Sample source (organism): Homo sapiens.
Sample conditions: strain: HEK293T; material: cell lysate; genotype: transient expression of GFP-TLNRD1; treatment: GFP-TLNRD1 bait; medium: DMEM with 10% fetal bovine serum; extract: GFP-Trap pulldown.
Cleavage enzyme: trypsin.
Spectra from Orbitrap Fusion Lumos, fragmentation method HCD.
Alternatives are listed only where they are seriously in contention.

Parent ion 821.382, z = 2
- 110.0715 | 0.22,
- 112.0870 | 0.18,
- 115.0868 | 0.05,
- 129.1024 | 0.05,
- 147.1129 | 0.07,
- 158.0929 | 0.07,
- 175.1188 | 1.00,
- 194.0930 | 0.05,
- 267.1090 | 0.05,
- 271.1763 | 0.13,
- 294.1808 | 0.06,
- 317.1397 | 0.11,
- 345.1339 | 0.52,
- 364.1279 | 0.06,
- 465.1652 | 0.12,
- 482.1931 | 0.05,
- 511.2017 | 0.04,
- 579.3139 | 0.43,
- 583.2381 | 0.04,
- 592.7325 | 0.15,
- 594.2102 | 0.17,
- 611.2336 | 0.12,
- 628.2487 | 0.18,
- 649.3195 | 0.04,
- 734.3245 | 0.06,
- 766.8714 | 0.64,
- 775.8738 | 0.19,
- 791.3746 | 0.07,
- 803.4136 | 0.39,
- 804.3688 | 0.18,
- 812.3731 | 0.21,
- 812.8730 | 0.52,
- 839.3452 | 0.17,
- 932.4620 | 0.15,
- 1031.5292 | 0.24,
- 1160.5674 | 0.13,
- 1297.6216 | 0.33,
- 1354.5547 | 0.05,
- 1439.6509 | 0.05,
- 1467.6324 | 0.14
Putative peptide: (fo)-C(cam)RHEVEQGC(cam)AVLR (prob. 80%)
Precursor neutral mass: 1640.749 Da
Fragment matches:
- 110.0715 | 0.22 = H immonium,
- 112.0870 | 0.18 = R-NH3 immonium,
- 115.0868 | 0.05 = ?,
- 129.1024 | 0.05 = ?,
- 147.1129 | 0.07 = ?,
- 158.0929 | 0.07 = y1-NH3,
- 175.1188 | 1.00 = y1,
- 194.0930 | 0.05 = ?,
- 267.1090 | 0.05 = internal-HE,
- 271.1763 | 0.13 = y2-NH3,
- 294.1808 | 0.06 = ?,
- 317.1397 | 0.11 = a2,
- 345.1339 | 0.52 = b2,
- 364.1279 | 0.06 = ?,
- 465.1652 | 0.12 = b3-NH3,
- 482.1931 | 0.05 = b3,
- 511.2017 | 0.04 = ?,
- 579.3139 | 0.43 = ?,
- 583.2381 | 0.04 = a4,
- 592.7325 | 0.15 = b9^2+,
- 594.2102 | 0.17 = b4-NH3,
- 611.2336 | 0.12 = b4,
- 628.2487 | 0.18 = b10^2+,
- 649.3195 | 0.04 = y11^2+,
- 734.3245 | 0.06 = b12^2+,
- 766.8714 | 0.64 = ?,
- 775.8738 | 0.19 = ?,
- 791.3746 | 0.07 = ?,
- 803.4136 | 0.39 = y7,
- 804.3688 | 0.18 = ?,
- 812.3731 | 0.21 = parent-H2O^2+,
- 812.8730 | 0.52 = parent-NH3^2+,
- 839.3452 | 0.17 = b6,
- 932.4620 | 0.15 = y8,
- 1031.5292 | 0.24 = y9,
- 1160.5674 | 0.13 = y10,
- 1297.6216 | 0.33 = y11,
- 1354.5547 | 0.05 = b11,
- 1439.6509 | 0.05 = a12,
- 1467.6324 | 0.14 = b12